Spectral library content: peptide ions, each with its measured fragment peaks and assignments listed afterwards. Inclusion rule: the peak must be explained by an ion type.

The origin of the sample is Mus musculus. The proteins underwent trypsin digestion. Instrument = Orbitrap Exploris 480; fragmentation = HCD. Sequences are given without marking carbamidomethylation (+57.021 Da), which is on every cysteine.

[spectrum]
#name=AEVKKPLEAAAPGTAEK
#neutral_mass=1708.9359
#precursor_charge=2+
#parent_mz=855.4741
1154.603(100) y12
129.102(85) y1-H2O
602.313(70) y6
228.170(32) VK internal
201.087(25) b2
257.197(21) KK internal
556.344(19) b5
1282.698(17) y13
673.351(15) y7
1108.634(15) b11
300.155(10) b3
815.424(10) y9
641.852(9) y13^2+
553.297(7) PLEAAA internal
584.303(7) y6-H2O
744.387(7) y8
356.265(7) VKK internal
944.468(7) y10
456.206(6) PGTAE internal
755.435(6) y15^2+
1136.589(6) y12-H2O
705.900(6) y14^2+
347.192(5) y3
173.092(4) a2
538.333(4) b5-H2O
482.260(4) PLEAA internal
1057.551(4) y11
1037.601(4) b10
147.112(3) y1
411.224(3) b4-NH3
276.155(3) y2
340.186(3) PLE internal
846.470(3) precursor-H2O^2+
1410.798(3) y14
258.144(3) y2-H2O
448.238(3) y4
895.530(3) b8
327.165(3) APGT internal
966.555(2) b9
577.806(2) y12^2+
1090.620(2) b11-H2O
653.402(2) b6
505.260(2) y5
130.086(2) y1-NH3
782.421(2) b16^2+
256.128(2) PGT internal
655.341(2) y7-H2O
1264.693(2) y13-H2O
1434.782(2) b15
272.159(2) a3
Estimated probability: 99%